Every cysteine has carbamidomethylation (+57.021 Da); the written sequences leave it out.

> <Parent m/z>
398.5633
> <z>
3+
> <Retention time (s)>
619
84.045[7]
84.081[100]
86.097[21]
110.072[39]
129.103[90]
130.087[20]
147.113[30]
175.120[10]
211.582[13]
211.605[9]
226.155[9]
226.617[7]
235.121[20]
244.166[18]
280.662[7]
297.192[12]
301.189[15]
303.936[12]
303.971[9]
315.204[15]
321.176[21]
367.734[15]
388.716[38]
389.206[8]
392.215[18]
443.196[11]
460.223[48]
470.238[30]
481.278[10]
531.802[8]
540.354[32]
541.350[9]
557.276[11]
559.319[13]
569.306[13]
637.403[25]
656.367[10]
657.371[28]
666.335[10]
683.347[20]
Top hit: KMEAPPPKAPK (prob. 0.99)
Modified residues: none | Formula: C54H92N14O14S | Mass error: +3.6 ppm | Share of listed intensity explained: 53% | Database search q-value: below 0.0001 | Protein: Titin (Ttn, A2ASS6) | Location: 10984-10994 | Protein's organism: Mus musculus | Order taken from the database: K1-A4, P7-K8
What each peak is:
- y1, 147.113
- y2, 244.166
- y3, 315.204
- y5, 540.354
- y6, 637.403
- y7++, 367.734
- b4, 460.223
- b5, 557.276
- y1-H2O, 129.103
- y1-NH3, 130.087
- y2-H2O, 226.155
- y3-H2O, 297.192
- b4-NH3, 443.196
- imm(E-H2O), 84.045
- imm(K-NH3), 84.081

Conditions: Sample species: Mus musculus. Proteins were digested with trypsin. Measured on Q Exactive HF (HCD).